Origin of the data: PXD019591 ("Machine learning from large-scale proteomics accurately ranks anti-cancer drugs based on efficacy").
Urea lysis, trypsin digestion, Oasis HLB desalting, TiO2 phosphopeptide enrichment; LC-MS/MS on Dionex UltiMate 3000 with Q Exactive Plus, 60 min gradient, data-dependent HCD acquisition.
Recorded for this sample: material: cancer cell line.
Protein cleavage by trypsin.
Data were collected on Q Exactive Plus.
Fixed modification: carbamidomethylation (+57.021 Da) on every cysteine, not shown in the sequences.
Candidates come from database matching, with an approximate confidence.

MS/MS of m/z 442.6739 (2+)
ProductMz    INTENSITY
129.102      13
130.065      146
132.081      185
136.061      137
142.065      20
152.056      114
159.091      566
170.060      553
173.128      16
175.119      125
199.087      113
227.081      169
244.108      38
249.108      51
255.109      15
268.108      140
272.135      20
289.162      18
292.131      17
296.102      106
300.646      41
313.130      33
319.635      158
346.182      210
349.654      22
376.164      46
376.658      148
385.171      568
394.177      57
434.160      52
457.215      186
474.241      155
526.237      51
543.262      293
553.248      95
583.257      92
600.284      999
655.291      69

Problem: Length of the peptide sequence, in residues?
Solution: 7 amino acid residues.

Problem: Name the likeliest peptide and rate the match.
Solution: WGS(ph)QGNR (prob. 99%)

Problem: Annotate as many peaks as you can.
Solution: y6-H3PO4 at 600.284, imm(W) at 159.091, y5-H3PO4 at 543.262, y3 at 346.182, y4-NH3 at 457.215, y4 at 474.241, y1 at 175.119, p-NH3²⁺ at 434.160, y6-H3PO4²⁺ at 300.646, b2 at 244.108, b3-H3PO4 at 313.130, y2-NH3 at 272.135, y2 at 289.162

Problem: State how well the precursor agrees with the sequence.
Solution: Calculated m/z: 442.6742; error: -0.6 ppm.

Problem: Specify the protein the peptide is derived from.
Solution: Differentially expressed in FDCP 6 homolog (DEF6, Q9H4E7), residues 588 to 594.

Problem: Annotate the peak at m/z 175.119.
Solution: m/z 175.119 is due to y1, that is, the last residue (R), charge 1+.

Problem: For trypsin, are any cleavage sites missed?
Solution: The peptide contains none.